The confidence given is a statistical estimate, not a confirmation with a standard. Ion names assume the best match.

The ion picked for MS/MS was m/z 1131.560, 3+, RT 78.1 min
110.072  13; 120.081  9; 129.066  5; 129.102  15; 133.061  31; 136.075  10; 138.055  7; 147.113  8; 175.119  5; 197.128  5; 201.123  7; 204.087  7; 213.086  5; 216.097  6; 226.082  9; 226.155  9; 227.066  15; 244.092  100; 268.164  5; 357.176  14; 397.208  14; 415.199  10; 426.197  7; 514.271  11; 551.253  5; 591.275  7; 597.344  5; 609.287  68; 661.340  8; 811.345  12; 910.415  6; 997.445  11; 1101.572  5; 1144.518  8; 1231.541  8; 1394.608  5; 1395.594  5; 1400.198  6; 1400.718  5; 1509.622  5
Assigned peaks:
m/z 147.113: y1
m/z 397.208: y3
m/z 609.287: y5
m/z 811.345: y7
m/z 910.415: y8
m/z 997.445: y9
m/z 1144.518: y10
m/z 1231.541: y11
m/z 1394.608: y12
m/z 244.092: b2
m/z 357.176: b3
m/z 129.102: y1-18
m/z 591.275: y5-18
m/z 226.082: b2-18
m/z 227.066: b2-17
m/z 426.197: b4-18
m/z 216.097: a2
m/z 197.128: internal-PV
m/z 201.123: internal-IS
m/z 213.086: internal-DP
m/z 226.155: internal-PK
m/z 268.164: internal-PGL
m/z 415.199: internal-PGLM[+15.9949]
m/z 514.271: internal-PGLM[+15.9949]V
m/z 661.340: internal-PGLM[+15.9949]VF
m/z 120.081: Imm-F
m/z 136.075: Imm-Y
Proposed peptide: DQISSPGLM[+15.9949]VFPKPVSALDYSFSVSDPDSYK (confidence 0.70) / DQISSP[+15.9949]GLMVFPKPVSALDYSFSVSDPDSYK (confidence 0.15)
The doubt is over which residue is modified.
Source protein: Sodium/potassium-transporting ATPase subunit beta (ATP1B3, A0A0B8RT78); Position in protein: 74-104; Measured neutral mass: 3391.658 Da

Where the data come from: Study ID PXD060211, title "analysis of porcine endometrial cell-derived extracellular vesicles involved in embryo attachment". Sample: Sus scrofa domesticus. Recorded for this sample: strain: primary endometrial cells; material: extracellular vesicles from cell culture medium; medium: DMEM without fetal bovine serum. For digestion, trypsin was used. Instrument of acquisition: Q Exactive.